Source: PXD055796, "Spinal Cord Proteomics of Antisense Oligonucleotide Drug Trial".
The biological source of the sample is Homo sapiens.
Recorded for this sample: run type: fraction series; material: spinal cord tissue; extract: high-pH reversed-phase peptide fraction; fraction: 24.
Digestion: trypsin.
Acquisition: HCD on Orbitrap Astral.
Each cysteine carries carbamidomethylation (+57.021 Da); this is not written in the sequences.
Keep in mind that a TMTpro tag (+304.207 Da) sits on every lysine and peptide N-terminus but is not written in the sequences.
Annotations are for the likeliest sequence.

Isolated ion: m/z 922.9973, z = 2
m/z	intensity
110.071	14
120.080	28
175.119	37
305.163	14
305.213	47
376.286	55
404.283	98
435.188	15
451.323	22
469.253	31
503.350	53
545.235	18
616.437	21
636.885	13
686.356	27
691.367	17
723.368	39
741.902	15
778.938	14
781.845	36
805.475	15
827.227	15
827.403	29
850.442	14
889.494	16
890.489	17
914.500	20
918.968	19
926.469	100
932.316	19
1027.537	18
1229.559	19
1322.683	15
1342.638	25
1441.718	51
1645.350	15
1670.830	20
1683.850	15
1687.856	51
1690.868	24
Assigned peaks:
- 120.08: immonium F
- 175.12: y1
- 305.16: y2-NH3
- 305.21: tag ion
- 376.29: a1
- 404.28: b1
- 435.19: ASEF internal
- 469.25: y3
- 503.35: b2
- 616.44: b3
- 827.40: y7
- 914.50: prec-NH3²⁺
- 926.47: y8
- 1229.56: y11
- 1342.64: y12
- 1441.72: y13
Putative IDs:
- VVIGMDVAASEFFR (high)
Precursor error: -1.4 ppm | Bonds covered: 7 of 13 | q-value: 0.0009 | Source protein: Alpha-enolase (ENO1, P06733) | Position in protein: 240-253 | Precursor neutral mass: 1843.980 Da